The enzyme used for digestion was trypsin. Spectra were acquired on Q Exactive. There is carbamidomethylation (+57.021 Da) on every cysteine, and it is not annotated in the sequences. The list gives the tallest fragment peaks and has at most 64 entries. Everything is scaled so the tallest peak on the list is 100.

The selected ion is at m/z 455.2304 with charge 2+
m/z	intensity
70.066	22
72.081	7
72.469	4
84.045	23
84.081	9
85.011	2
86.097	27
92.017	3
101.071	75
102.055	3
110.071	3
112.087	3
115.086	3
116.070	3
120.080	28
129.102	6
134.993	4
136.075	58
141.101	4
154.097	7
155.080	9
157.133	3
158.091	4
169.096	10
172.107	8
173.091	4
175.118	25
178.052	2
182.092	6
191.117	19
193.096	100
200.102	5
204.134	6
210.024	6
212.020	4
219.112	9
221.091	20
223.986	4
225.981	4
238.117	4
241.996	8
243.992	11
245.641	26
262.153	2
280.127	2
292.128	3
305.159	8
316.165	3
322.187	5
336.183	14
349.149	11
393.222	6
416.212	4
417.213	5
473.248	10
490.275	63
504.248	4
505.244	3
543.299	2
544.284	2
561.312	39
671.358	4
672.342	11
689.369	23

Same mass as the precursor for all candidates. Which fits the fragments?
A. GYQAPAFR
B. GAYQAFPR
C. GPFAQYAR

Final answer: A, GYQAPAFR. Matched b and y ions by option: 9 for A, 4 for B and 2 for C.

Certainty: 0.99
Labelled peaks:
70.066	imm P
84.045	imm Q-NH3
101.071	imm Q
112.087	imm R-NH3
120.080	imm F
136.075	imm Y
141.101	AP-CO internal
158.091	y1-NH3
169.096	AP internal
172.107	QA-CO internal
175.118	y1
191.117	AF-CO internal
193.096	a2
200.102	QA internal
219.112	AF internal
221.091	b2
245.641	y4^2
292.128	YQ internal
305.159	y2-NH3
316.165	PAF internal
322.187	y2
349.149	b3
393.222	y3
473.248	y4-NH3
490.275	y4
544.284	y5-NH3
561.312	y5
672.342	y6-NH3
689.369	y6